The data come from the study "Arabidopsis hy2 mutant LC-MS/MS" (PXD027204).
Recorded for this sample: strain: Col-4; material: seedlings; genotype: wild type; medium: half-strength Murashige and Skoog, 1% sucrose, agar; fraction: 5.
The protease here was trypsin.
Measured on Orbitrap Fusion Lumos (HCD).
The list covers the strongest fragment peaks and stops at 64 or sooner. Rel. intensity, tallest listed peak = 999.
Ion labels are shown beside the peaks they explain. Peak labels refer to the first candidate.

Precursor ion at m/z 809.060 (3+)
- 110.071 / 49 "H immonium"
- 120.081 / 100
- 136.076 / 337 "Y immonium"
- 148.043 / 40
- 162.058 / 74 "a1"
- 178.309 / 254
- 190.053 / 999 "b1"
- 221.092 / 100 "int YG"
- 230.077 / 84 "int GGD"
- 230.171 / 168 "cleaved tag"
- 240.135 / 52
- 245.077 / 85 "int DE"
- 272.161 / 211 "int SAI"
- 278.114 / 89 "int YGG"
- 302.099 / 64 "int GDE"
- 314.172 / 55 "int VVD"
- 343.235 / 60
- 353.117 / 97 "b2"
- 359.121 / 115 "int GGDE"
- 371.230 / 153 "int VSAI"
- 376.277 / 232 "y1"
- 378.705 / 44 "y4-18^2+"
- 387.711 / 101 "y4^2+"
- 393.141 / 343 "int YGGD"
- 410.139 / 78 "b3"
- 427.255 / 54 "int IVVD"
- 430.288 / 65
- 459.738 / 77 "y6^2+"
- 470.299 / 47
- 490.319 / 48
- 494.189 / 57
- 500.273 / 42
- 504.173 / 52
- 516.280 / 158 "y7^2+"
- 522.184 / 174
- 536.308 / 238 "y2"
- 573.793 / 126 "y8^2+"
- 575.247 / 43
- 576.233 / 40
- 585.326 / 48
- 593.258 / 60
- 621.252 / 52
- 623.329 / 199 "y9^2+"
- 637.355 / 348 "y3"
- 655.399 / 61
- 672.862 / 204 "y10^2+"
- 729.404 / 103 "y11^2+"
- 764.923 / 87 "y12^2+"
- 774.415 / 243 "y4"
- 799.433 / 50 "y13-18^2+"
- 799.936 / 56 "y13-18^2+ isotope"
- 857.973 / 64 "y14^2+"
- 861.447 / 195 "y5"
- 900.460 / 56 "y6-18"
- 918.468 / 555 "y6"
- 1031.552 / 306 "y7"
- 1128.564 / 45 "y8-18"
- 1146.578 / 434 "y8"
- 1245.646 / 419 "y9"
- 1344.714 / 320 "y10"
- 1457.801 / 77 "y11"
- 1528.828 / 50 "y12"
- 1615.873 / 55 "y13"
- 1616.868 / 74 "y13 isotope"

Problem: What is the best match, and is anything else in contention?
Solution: [Acetyl]-M[Oxidation]YGGDEVSAIVVDLGSHTC[Carbamidomethyl]K[TMT6plex], 0.99

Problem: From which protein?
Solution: Actin-related protein 4A (ARP4A, Q9C9B2), residues 1 to 20 (other genes whose proteins hold it: 4).

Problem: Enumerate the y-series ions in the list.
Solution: y1, y2, y3, y4, y5, y6, y7, y8, y9, y10, y11, y12, y13 and y14.

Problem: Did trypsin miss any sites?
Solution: No missed sites.